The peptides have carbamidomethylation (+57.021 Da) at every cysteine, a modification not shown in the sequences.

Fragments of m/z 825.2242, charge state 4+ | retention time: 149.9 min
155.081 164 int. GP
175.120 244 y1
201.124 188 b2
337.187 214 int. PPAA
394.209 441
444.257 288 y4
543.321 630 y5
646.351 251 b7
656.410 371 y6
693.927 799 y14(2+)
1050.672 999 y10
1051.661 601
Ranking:
  TVGFGLAIAPTLLGEAETLGPPAAPLALIVAPTR | low, 60%
Neutral mass: 3296.868 Da

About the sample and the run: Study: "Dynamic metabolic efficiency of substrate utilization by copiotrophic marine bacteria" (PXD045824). Species in the dataset: Alteromonas macleodii and Ruegeria pomeroyi DSS-3. The sample: strain: DSS-3; material: cells; medium: acetate. Peptides were generated by digestion with trypsin. Spectra were acquired on Orbitrap Fusion.